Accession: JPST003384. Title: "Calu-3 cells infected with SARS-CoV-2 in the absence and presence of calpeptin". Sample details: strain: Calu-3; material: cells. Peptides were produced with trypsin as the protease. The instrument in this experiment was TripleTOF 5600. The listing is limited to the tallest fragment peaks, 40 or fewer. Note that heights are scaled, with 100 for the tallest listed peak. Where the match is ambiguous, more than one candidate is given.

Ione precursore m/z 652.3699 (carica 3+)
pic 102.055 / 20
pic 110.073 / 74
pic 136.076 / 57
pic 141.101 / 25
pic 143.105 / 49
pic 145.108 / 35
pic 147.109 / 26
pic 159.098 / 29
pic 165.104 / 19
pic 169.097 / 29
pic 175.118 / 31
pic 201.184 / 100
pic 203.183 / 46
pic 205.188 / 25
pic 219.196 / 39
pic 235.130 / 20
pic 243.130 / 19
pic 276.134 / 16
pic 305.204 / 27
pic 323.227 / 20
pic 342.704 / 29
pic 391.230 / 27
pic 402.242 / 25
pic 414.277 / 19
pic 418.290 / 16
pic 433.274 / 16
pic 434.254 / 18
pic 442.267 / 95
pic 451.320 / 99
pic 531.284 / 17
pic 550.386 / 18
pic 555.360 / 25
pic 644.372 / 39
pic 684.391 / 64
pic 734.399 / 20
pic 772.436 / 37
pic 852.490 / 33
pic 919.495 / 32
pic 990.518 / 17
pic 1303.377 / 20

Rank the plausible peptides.
[+304.2054]-HLEPALAFQLELNR (confident, 99%)

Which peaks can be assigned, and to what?
y1 (175.118); y3 (402.242); y4 (531.284); y5 (644.372); y6 (772.436); y7 (919.495); y8 (990.518); b1 (442.267); b2 (555.360); b3 (684.391); b3^2 (342.704); b4^2 (391.230); b5 (852.490); a1 (414.277); int(PA-28) (141.101); int(PA) (169.097); int(FQ) (276.134); E immonium (102.055); H immonium (110.073)

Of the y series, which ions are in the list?
y1, y3, y4, y5, y6, y7 and y8.

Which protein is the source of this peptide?
Acetyl-CoA carboxylase 1 (ACACA, Q13085), residues 1372 to 1385; number of other genes with the same peptide: 1.